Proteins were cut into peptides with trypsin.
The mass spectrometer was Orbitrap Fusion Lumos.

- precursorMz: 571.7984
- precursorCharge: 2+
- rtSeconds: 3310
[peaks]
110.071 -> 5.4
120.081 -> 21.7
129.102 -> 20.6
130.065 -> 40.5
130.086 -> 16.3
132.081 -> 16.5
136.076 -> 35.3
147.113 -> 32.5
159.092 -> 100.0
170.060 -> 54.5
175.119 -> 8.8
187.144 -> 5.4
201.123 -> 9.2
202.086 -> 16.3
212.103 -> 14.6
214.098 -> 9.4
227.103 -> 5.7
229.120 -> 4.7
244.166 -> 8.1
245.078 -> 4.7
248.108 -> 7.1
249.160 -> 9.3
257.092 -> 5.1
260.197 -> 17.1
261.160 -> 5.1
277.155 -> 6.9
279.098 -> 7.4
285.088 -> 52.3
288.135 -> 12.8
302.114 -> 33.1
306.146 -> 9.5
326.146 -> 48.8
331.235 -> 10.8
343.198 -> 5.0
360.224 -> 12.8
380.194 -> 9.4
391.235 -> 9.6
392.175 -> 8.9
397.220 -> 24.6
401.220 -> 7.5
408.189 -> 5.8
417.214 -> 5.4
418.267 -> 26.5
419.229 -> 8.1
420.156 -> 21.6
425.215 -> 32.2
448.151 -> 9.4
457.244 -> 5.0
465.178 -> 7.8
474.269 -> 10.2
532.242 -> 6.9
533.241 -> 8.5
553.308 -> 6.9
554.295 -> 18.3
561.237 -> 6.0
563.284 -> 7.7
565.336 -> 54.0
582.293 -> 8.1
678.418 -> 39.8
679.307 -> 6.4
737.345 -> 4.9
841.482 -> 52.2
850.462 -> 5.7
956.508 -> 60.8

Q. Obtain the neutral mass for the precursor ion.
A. 1141.582 Da, which is the difference m/z − 1.00728 multiplied by 2.

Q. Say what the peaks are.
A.
Imm-W	159.092
y8+	956.508
y5+	565.336
y7+	841.482
y6+	678.418
Imm-Y	136.076
b2+	302.114
y1+	147.113
y4+	418.267
Imm-F	120.081
y1-H2O+	129.102
y2+	260.197
y1-NH3+	130.086
internal FSA-H2O	288.135
y3+	331.235
internal FSA	306.146
internal YI-CO	249.160
y4-NH3++	201.123
internal IFSA	419.229
b3+	465.178
p-NH3++	563.284
internal DY	279.098
internal YI	277.155
internal IF	261.160

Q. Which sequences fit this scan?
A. WDYIFSAIK (99%)